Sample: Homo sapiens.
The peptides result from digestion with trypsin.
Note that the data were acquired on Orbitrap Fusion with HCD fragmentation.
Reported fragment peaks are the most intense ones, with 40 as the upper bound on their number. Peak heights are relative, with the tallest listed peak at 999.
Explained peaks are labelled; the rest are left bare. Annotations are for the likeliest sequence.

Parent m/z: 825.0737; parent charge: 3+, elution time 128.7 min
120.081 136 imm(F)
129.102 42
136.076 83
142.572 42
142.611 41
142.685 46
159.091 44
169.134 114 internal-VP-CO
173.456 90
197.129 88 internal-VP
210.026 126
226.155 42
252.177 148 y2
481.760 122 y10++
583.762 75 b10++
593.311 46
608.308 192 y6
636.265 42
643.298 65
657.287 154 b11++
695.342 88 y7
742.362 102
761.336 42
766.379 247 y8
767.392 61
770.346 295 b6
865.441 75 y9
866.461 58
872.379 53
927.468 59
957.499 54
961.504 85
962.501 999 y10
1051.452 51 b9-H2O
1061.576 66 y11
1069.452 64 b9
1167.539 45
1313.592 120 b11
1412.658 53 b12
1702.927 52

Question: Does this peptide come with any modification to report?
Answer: The answer is yes: a heavy SILAC label on R23.

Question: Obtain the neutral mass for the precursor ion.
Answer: The neutral mass is 2472.199 Da, from (m/z − 1.00728) × 3.

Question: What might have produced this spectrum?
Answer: {"FNEEHIPDSPFVVPVASPSGDAR(+6)": "99%"}

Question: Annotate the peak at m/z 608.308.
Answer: You are looking at y6 at m/z 608.308, which corresponds to the last 6 residues (PSGDAR), charge 1+.

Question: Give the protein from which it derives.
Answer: Filamin-A (FLNA, P21333), residues 2311 to 2333.

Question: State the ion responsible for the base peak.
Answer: Peak m/z 962.501 -> y10: the last 10 residues (PVASPSGDAR), charge 1+.

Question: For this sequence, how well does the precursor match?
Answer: The expected m/z is 825.0745, making the error -1.0 ppm.